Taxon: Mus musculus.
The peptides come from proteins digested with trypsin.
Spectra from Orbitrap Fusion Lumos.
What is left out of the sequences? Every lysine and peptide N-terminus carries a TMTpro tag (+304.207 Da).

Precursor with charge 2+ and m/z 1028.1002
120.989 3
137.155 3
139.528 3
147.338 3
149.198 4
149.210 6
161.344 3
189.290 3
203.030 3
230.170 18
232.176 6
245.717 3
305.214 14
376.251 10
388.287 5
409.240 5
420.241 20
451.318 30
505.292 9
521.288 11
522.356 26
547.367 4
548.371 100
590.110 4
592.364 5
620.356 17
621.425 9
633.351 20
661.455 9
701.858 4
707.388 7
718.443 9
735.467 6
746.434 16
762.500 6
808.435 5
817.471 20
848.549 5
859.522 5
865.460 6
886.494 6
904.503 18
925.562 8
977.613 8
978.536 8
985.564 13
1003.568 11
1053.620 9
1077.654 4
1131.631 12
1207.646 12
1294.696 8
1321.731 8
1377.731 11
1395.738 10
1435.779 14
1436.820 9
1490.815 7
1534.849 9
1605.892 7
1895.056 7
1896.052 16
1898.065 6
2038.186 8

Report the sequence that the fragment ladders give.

For the precursor at m/z 1028.1002 in charge state 2+, the neutral mass is 2054.186 Da.

y ladder from the C-terminus, baseline water + proton = 19.018:
y1 451.318: +432.300 = K(+304.21)
y2 522.356: +71.038 = A
y3 621.425: +99.069 = V
y4 735.467: +114.042 = N
y5 848.549: +113.082 = L/I
y ion 1077.654: +229.105 = a gap that could be Q + T
Difference between MH+ and the last y ion: 977.54 = residues left unassigned

Stepping through the b ions from the N-terminus, beginning from a proton (1.007):
b1 420.241: +419.234 = D with the terminal +304.21
b2 521.288: +101.047 = T
b3 620.356: +99.068 = V
b4 707.388: +87.032 = S
b5 808.435: +101.047 = T
b6 865.460: +57.025 = G
b7 978.536: +113.076 = L/I
b ion 1207.646: +229.110 = a gap that could be Q + T

Reading, N- to C-terminus: DTVSTGL{229.110}LNVAK (unresolved stretches are given as masses). L is written for L/I.

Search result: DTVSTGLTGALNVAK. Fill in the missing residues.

229.110 = TGA (calculated 229.106)
The whole peptide comes to 2054.187 Da, against 2054.186 measured.

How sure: confident, 99%
Ions assigned:
tag ion: 305.214
b1: 420.241
y1: 451.318
b2: 521.288
y2: 522.356
a3: 592.364
b3: 620.356
y3: 621.425
b4: 707.388
y4-NH3: 718.443
y4: 735.467
b5: 808.435
y5: 848.549
b6: 865.460
b7: 978.536
y8: 1077.654
b10: 1207.646